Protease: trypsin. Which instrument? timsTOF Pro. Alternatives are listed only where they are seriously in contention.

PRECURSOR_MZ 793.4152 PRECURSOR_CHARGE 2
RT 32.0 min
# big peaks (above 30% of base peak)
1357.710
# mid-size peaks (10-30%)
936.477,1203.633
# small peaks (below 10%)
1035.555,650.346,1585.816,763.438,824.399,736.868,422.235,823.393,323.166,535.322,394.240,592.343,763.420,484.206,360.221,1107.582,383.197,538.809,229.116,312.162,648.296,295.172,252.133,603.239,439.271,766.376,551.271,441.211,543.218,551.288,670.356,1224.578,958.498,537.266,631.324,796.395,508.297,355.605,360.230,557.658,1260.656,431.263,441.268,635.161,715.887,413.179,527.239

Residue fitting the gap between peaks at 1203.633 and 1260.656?
They sit 57.023 apart, and that matches glycine (G) (residue mass 57.021).

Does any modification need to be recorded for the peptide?
No, nothing to report.

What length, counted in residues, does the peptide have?
It contains 17 residues.

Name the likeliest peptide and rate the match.
IDPGPAVIGDGYAAAAK 99%

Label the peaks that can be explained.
{"229.12": "b2", "252.13": "internal PGP", "360.22": "y4", "383.20": "b4", "431.26": "y5", "535.32": "internal PGPAVI", "551.29": "b6", "650.35": "b7", "670.36": "y15-18(2+)", "736.87": "y16(2+)", "763.44": "b8", "766.38": "y8", "823.39": "y9", "936.48": "y10", "1035.56": "y11", "1203.63": "y13", "1260.66": "y14", "1357.71": "y15", "1585.82": "precursor"}

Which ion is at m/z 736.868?
m/z 736.868 is identified as y16(2+), representing the last 16 residues (DPGPAVIGDGYAAAAK), charge 2+.

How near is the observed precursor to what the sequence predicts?
The theoretical m/z is 793.4147, which gives an error of +0.7 ppm.

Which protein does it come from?
Glutamine synthetase (glnA3, A0A0H3CCN7), residues 383 to 399.

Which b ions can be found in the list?
b2, b4, b6, b7 and b8.